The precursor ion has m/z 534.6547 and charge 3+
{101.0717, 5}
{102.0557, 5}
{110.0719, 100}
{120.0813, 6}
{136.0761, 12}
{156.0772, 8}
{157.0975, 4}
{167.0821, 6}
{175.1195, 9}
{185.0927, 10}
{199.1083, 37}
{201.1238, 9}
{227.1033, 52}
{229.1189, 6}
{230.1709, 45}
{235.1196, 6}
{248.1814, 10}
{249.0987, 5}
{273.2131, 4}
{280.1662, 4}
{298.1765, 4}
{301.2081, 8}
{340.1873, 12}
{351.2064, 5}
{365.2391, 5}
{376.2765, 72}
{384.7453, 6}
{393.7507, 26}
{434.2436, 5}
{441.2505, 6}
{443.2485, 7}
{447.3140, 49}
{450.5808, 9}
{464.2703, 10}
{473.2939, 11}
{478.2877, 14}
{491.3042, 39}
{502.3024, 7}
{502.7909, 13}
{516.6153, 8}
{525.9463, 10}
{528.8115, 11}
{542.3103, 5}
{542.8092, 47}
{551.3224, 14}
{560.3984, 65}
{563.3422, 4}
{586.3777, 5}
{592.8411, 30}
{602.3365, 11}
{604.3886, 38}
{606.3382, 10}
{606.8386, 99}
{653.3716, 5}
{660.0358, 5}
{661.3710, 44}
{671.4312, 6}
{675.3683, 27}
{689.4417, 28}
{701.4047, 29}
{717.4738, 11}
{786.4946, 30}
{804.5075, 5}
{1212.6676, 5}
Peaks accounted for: imm E (102.0557) | a2 (201.1238) | b2 (229.1189) | cleaved tag (230.1709) | int(PSL-18) (280.1662) | int(PSL) (298.1765) | b4^2 (351.2064) | y1 (376.2765) | y5-18^2 (393.7507) | b6-18^2 (434.2436) | b6^2 (443.2485) | y2-18 (473.2939) | y2 (491.3042) | b3 (586.3777) | int(EK[+229.1629]D) (602.3365) | y3 (604.3886) | b4 (701.4047) | y4 (717.4738) | y5-18 (786.4946) | y5 (804.5075)
Peptide call: VEK[+229.1629]DPSLLDK[+229.1629] (99%)
Formula: C66[13C]8H126N14[15N]2O22
Bond coverage: 8 of 9
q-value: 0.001
Protein match: Adenosylhomocysteinase (ahcY, A0A6P1ZNC1)
Residues: 155-164
Organism: Oceanidesulfovibrio marinus
Neutral mass: 1600.942 Da

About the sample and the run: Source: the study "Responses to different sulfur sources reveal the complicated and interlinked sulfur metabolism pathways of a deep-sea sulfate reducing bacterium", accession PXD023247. Taxon: Oceanidesulfovibrio marinus. Digest: trypsin. Data were collected with HCD fragmentation on Q Exactive Plus.